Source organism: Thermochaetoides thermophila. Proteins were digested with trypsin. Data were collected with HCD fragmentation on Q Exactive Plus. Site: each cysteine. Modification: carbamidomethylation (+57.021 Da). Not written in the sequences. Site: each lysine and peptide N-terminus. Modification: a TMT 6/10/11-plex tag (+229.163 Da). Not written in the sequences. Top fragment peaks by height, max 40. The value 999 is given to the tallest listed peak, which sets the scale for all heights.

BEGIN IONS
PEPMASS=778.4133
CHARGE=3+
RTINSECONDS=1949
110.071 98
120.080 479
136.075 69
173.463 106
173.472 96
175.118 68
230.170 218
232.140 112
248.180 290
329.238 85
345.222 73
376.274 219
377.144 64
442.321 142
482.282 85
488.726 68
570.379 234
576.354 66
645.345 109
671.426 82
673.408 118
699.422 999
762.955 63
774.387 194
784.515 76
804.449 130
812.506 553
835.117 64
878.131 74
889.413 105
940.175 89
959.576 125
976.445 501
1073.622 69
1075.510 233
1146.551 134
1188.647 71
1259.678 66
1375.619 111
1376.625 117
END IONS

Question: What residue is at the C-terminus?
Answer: Arginine [R].

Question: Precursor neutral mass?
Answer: First m/z − 1.00728, then × 3: 2332.218 Da.

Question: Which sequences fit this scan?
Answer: VLQEIFGGNAVSDEYHIGR (90%)

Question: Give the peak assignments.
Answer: 110.071 (imm H), 120.080 (imm F), 136.075 (imm Y), 175.118 (y1), 230.170 (tag ion), 232.140 (y2), 329.238 (b1), 345.222 (y3), 442.321 (b2), 482.282 (y4), 488.726 (y8^2), 570.379 (b3), 645.345 (y5), 671.426 (a4), 699.422 (b4), 774.387 (y6), 784.515 (a5), 812.506 (b5), 889.413 (y7), 959.576 (b6), 976.445 (y8), 1073.622 (b8), 1075.510 (y9), 1146.551 (y10)

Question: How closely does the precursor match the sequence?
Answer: A theoretical m/z of 778.4078 puts the error at +7.1 ppm.

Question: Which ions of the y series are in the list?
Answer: y1, y2, y3, y4, y5, y6, y7, y8, y9 and y10.

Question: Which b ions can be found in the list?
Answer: b1, b2, b3, b4, b5, b6 and b8.

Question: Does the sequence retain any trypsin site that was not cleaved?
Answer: No site was missed.